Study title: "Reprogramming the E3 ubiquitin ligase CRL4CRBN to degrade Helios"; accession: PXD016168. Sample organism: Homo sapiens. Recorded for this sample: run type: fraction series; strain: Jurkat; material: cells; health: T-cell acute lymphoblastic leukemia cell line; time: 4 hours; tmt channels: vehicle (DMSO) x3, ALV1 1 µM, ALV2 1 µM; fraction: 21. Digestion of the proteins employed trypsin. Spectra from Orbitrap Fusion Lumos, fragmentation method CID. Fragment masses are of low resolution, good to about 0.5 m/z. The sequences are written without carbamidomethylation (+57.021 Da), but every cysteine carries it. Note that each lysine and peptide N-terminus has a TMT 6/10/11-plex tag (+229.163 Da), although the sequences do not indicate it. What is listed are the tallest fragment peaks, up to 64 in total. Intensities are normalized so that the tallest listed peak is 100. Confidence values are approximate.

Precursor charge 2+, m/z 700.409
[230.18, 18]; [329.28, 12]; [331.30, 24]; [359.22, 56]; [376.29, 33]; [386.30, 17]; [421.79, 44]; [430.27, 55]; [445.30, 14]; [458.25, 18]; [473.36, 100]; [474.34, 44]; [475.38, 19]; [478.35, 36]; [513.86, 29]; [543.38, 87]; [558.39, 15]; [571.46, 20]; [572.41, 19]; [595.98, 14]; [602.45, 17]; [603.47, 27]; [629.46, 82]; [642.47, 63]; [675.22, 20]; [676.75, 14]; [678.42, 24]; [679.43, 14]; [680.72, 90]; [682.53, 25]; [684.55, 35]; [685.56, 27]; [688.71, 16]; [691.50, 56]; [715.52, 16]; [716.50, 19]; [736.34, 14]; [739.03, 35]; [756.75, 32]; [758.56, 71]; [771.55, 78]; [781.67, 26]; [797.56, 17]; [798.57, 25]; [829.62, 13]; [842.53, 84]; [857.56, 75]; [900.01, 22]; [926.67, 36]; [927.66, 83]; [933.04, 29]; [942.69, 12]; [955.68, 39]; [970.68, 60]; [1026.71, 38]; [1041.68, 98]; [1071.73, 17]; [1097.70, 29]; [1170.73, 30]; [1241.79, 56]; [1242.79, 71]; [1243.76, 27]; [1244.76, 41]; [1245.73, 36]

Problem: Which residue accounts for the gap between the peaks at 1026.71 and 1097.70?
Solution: That is a gap of 70.99, so it matches alanine (A) (residue mass 71.04).

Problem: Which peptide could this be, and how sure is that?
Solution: EALVEALAAAGR, 99%

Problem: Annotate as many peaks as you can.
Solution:
y5	445.30
y6	558.39
y7	629.46
y8	758.56
y9	857.56
y10	970.68
y11	1041.68
b1	359.22
b2	430.27
b3	543.38
b4	642.47
b5	771.55
b6	842.53
b7	955.68
b8	1026.71
b9	1097.70
a1	331.30
precursor-H2O 2+	691.50